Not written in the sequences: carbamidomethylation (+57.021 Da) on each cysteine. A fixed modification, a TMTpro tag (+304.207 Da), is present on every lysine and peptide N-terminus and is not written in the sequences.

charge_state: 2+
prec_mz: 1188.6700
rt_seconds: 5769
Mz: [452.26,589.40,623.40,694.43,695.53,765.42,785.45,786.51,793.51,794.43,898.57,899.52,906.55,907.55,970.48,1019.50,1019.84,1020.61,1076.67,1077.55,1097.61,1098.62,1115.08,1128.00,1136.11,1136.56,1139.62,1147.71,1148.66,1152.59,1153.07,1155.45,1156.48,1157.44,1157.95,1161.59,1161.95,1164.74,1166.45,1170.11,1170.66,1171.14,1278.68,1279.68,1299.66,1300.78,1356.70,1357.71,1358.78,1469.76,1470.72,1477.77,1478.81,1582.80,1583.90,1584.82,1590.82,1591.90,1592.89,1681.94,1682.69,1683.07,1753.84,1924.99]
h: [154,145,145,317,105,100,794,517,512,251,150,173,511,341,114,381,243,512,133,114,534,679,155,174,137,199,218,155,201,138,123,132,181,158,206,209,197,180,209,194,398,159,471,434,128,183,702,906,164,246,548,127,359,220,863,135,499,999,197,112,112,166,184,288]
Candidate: FGNAVLLGSDQALPVAELTR via the M+1 peak (90%); FLEEIPDAHVQWKR (5%)
PTMs: only the fixed ones | Molecular formula: C100[13C]7H176N26[15N]2O32 | Measured neutral mass: 2375.325 Da (M+1 peak)
Fragment ions (best match): b_1 452.26 | y_5 589.40 | b_3 623.40 | b_4 694.43 | b_4 M+1 695.53 | a_5 765.42 | y_7 785.45 | y_7 M+1 786.51 | b_5 793.51 | b_5 M+1 794.43 | y_8 898.57 | b_6 906.55 | b_6 M+1 907.55 | b_7 1019.50 | b_8 1076.67 | b_8 M+1 1077.55 | y_10 1097.61 | b_10 1278.68 | b_10 M+1 1279.68 | y_12 1299.66 | y_13 1356.70 | y_14 1469.76 | b_12 1477.77 | y_15 1582.80 | b_13 1590.82 | y_16 1681.94

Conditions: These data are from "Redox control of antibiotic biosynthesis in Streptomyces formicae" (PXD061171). The sample is from Streptomyces formicae. The sample: material: whole-cell biomass; medium: SFM agar; time: 5 days growth. Cleaved with trypsin. How were the spectra acquired? On Orbitrap Eclipse, using CID. Fragment masses are of low resolution, good to about 0.5 m/z.